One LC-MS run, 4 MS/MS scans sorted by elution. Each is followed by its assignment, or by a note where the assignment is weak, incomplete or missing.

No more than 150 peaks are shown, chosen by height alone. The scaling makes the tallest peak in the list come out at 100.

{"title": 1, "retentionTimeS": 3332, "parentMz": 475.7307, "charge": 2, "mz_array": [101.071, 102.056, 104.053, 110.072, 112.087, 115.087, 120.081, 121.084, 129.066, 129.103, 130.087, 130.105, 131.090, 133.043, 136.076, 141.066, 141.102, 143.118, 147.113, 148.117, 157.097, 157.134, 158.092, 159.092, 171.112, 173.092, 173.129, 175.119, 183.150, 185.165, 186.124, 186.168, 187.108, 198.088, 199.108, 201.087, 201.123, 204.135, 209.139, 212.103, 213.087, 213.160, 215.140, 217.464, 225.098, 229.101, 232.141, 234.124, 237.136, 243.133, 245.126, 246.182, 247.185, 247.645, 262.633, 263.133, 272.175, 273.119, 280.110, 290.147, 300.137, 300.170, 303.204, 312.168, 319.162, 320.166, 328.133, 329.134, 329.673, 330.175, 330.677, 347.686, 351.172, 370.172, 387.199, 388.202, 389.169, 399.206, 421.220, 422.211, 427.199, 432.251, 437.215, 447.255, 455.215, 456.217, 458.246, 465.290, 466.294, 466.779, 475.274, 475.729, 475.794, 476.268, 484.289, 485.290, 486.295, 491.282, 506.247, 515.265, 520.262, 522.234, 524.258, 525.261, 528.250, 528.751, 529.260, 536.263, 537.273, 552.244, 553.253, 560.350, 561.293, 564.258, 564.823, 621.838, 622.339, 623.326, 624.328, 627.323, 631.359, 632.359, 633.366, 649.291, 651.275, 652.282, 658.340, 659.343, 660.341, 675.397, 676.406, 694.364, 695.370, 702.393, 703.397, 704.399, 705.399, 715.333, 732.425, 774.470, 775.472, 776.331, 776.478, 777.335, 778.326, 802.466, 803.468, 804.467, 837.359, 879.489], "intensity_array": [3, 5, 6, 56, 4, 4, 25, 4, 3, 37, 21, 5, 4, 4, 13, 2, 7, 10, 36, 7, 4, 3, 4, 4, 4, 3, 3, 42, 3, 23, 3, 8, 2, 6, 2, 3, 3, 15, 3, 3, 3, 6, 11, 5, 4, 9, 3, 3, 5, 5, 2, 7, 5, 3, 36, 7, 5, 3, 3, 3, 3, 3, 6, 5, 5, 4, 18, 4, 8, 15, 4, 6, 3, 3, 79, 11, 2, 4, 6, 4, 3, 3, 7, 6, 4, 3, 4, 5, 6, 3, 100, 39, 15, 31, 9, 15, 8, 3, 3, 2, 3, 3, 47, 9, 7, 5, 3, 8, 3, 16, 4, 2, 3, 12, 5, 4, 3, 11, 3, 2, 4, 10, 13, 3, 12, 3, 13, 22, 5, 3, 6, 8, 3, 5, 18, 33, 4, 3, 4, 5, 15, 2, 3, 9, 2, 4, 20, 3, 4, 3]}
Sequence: C[+39.9949]LAVHPDR
Conf.: 0.75
Fragment assignments: imm(H) = 110.072, imm(R-17) = 112.087, y1-17 = 158.092, y1 = 175.119, a2 = 229.101, y4^2 = 262.633, y4^2 M+1 = 263.133, y2-17 = 273.119, y2 = 290.147, a3 = 300.137, y5^2 = 312.168, b3 = 328.133, b3 M+1 = 329.134, y6^2 = 347.686, y3-17 = 370.172, y3 = 387.199, y3 M+1 = 388.202, a4 = 399.206, b4 = 427.199, prec^2 = 475.729, y4-18 = 506.247, y4 = 524.258, y4 M+1 = 525.261, a5 = 536.263, b5 = 564.258, y5 = 623.326, y5 M+1 = 624.328, y6 = 694.364, y6 M+1 = 695.370

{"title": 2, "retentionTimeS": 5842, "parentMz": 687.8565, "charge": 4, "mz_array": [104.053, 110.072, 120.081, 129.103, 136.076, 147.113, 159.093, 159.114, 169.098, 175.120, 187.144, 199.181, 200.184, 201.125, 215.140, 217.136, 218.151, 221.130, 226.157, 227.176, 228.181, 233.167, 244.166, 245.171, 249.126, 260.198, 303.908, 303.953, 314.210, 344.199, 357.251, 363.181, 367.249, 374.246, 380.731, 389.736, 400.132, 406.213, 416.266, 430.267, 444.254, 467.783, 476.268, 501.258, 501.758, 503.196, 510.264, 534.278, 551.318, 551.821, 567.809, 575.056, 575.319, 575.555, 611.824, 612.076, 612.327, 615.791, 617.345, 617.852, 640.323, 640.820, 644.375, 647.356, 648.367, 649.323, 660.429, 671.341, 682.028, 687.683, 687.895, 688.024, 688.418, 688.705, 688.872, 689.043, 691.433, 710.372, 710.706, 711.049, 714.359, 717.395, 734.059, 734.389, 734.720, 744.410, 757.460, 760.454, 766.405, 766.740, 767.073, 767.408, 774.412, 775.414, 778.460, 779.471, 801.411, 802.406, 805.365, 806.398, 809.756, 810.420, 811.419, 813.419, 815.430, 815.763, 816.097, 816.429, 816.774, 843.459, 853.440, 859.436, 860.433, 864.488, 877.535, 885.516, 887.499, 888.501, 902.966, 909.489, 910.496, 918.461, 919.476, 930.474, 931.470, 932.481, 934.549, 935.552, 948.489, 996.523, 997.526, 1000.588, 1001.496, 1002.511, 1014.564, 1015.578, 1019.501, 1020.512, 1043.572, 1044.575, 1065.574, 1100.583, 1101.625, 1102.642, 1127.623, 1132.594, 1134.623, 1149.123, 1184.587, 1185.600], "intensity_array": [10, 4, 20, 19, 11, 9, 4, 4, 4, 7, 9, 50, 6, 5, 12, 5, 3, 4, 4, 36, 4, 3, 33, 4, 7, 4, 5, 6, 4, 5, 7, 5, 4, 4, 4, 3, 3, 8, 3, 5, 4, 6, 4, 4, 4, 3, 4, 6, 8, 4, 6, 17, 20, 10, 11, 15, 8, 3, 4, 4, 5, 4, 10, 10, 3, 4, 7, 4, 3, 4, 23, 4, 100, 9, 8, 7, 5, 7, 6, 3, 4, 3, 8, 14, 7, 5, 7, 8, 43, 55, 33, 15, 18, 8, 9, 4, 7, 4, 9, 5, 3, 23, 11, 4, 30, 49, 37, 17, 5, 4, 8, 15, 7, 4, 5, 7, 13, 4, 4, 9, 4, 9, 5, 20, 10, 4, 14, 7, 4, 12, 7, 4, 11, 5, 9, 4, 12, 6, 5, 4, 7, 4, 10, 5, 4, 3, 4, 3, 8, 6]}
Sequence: RPIPGGLSVGMSVYIQGMAKEN[+0.9840]MRR
Conf.: 0.45
Also possible: RPIPGGLSVGMSVYIQ[+0.9840]GMAKENMRR (0.15); RPIPGGLSVGMSVYIQGMAKENMRR via the M+1 peak (0.10)
A deamidated peptide is hard to tell from a heavier isotope of the unmodified one.
Fragment assignments (first sequence): imm(M) = 104.053, imm(Y) = 136.076, y1 = 175.120, b3 = 367.249, b8-18^2 = 380.731, b8^2 = 389.736, b9-18^2 = 430.267, y3-18 = 444.254, b10^2 = 467.783, b12-18^2 = 567.809, b13-18^2 = 617.345, b13-17^2 = 617.852, b7 = 691.433, b8-18 = 760.454, b8 = 778.460, b9 = 877.535, b10 = 934.549, b10 M+1 = 935.552, y8-17 = 1019.501, y8-17 M+1 = 1020.512, b12-18 = 1134.623

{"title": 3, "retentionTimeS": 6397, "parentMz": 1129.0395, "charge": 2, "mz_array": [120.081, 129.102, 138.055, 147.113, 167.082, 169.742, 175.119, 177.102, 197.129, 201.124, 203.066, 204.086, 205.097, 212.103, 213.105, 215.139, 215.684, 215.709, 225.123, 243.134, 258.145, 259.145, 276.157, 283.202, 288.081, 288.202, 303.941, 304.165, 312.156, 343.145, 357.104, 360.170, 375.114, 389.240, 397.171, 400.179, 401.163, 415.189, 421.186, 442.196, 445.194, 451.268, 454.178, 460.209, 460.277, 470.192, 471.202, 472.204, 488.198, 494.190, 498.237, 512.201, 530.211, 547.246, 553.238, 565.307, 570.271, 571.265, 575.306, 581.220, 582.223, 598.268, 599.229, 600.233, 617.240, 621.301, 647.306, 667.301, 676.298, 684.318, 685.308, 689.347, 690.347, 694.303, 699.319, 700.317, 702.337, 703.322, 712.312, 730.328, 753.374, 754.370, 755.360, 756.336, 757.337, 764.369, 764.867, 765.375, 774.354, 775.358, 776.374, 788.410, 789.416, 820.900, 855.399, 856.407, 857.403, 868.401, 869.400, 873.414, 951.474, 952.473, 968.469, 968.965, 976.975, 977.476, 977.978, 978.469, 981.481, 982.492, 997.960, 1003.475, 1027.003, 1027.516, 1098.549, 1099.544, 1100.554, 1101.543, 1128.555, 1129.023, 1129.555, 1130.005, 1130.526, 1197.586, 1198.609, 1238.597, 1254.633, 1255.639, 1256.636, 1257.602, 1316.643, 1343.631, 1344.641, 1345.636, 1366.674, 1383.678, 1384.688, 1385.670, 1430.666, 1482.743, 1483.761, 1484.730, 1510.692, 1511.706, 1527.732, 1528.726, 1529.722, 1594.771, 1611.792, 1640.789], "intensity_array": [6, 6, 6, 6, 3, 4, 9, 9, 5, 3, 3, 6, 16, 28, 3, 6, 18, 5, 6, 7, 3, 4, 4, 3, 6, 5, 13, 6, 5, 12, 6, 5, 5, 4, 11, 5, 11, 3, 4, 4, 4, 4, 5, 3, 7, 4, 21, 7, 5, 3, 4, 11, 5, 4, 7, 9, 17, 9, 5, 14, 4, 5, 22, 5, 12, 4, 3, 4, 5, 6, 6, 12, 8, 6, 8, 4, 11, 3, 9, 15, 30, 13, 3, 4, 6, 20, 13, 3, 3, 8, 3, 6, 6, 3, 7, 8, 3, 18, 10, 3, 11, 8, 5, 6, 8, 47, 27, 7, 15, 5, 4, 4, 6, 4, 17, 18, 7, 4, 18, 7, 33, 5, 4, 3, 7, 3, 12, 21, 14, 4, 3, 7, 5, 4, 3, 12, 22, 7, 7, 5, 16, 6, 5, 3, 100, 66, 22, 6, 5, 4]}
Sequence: GFVPNMQ[+0.9840]VEGVFYVNDALEK
Conf.: 0.80
Also possible: GFVPN[+0.9840]MQVEGVFYVNDALEK (0.10)
Localization is not certain.
Fragment assignments (first sequence): imm(F) = 120.081, y1-18 = 129.102, y1 = 147.113, a2 = 177.102, b2 = 205.097, y2-18 = 258.145, y2 = 276.157, b3 = 304.165, int. PNM = 343.145, y3 = 389.240, y4 = 460.277, b5-17 = 498.237, y5 = 575.306, y6 = 689.347, y6 M+1 = 690.347, b7-18 = 757.337, y7 = 788.410, y7 M+1 = 789.416, b8-18 = 856.407, b8-18 M+1 = 857.403, y8 = 951.474, y8 M+1 = 952.473, y17-18^2 = 968.469, y17-18^2 M+1 = 968.965, y17^2 = 977.476, y17^2 M+1 = 977.978, y18^2 = 1027.003, y9 = 1098.549, y9 M+1 = 1099.544, y9 M+2 = 1100.554, y11 = 1254.633, y12-17 = 1366.674, y12 = 1383.678, y13 = 1482.743, y14-17 = 1594.771, y14 = 1611.792

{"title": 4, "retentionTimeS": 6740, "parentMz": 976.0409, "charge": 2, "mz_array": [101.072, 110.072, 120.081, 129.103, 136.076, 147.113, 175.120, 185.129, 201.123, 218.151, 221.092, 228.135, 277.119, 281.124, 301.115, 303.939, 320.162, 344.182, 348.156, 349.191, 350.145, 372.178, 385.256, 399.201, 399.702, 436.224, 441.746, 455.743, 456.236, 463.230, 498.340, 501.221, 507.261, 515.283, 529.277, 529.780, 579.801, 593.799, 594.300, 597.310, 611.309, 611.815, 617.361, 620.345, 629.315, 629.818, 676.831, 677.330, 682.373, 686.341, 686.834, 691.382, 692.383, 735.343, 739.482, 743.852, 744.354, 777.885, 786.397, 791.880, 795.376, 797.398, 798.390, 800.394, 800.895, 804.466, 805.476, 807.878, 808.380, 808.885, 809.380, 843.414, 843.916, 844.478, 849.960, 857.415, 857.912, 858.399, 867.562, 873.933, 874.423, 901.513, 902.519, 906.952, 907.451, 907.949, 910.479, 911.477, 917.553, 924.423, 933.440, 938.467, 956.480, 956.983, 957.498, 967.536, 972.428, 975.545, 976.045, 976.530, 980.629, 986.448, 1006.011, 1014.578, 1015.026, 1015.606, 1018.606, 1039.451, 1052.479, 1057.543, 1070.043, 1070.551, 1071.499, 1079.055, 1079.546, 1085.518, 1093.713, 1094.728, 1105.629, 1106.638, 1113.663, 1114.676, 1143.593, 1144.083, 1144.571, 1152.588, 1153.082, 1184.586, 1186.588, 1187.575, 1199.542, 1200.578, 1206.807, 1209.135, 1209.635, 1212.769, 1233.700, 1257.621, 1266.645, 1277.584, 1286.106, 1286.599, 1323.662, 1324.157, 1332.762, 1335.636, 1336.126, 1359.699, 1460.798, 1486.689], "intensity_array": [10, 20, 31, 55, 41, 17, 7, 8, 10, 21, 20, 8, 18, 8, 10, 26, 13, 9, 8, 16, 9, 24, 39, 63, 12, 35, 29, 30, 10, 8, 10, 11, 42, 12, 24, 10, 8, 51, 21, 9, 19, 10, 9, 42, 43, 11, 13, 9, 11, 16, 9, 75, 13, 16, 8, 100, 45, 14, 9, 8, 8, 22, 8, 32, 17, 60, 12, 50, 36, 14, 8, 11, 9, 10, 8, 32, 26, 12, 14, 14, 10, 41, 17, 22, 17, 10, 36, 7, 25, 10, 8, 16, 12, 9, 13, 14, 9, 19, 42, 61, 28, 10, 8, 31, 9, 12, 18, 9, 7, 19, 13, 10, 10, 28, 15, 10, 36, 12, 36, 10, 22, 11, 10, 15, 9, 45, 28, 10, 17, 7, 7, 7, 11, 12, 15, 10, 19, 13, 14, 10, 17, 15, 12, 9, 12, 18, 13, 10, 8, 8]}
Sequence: C[+39.9949]KEENTIILQQLLPLR
Conf.: 0.35
Fragment assignments: imm(Q) = 101.072, y1 = 175.120, y3 = 385.256, y4 = 498.340, y6 = 739.482, prec-17^2 = 967.536, prec^2 = 976.045, y8 = 980.629, y9 = 1093.713, y10 = 1206.807

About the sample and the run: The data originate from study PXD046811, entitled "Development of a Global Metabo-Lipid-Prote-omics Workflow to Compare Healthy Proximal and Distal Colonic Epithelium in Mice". Derived from Mus musculus. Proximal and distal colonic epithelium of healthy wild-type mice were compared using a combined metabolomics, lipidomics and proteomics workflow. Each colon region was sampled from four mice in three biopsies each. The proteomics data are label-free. Recorded for this sample: genotype: wild type; health: healthy. enzyme=trypsin. Tandem mass spectra were obtained on Q Exactive HF-X by means of HCD fragmentation.